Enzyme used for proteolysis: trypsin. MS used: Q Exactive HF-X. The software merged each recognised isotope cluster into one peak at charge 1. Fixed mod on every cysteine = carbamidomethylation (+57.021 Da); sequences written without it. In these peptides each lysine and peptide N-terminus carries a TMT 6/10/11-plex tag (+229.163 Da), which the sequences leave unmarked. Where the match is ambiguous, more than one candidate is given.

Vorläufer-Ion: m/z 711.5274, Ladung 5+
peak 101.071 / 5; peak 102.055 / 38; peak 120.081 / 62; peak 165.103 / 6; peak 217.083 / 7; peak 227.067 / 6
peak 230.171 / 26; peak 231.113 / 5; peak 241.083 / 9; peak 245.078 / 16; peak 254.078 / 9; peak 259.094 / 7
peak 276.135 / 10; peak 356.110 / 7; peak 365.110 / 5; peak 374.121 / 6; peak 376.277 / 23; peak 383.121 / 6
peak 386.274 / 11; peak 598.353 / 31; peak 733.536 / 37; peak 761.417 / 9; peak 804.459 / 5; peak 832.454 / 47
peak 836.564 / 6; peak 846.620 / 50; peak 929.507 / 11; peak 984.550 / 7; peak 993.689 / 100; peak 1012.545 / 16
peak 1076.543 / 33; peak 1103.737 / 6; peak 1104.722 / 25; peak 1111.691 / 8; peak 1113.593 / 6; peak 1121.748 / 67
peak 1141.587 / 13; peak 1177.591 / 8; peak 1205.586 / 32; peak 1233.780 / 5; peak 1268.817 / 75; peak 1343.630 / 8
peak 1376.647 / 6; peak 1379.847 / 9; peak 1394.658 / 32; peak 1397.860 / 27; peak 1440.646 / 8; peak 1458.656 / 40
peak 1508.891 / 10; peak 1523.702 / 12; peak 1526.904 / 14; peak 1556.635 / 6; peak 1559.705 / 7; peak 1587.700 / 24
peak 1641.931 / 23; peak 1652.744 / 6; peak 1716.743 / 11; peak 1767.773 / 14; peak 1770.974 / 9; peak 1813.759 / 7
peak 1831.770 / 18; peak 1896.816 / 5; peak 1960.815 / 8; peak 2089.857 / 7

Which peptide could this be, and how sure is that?
1. RPDYAPM[Oxidation]ES[Phospho]S[Phospho]DEEDEEFQFIKK [0.99]

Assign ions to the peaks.
y1 at 376.277; y2 at 733.536; y3 at 846.620; y4 at 993.689; y5 at 1121.748; y6 at 1268.817; y7 at 1397.860; y8 at 1526.904; y9 at 1641.931; y10 at 1770.974; b1 at 386.274; b3 at 598.353; b4 at 761.417; b5 at 832.454; b6 at 929.507; b7 at 1076.543; b8 at 1205.586; y5-NH3 at 1104.722; y7-H2O at 1379.847; y8-H2O at 1508.891; b7-CH4SO at 1012.545; b8-CH4SO at 1141.587; b11-H3PO4 at 1556.635; a5 at 804.459; a8 at 1177.591; int DE-CO at 217.083; int DE-H2O at 227.067; int EE-H2O at 241.083; int DE at 245.078; int EE at 259.094; int FQ at 276.135; int DEE-H2O at 356.110; int DEE at 374.121; immonium Q at 101.071; immonium E at 102.055; immonium F at 120.081; tag ion at 230.171

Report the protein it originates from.
Microfibrillar-associated protein 1 (MFAP1, P55081), residues 44 to 65.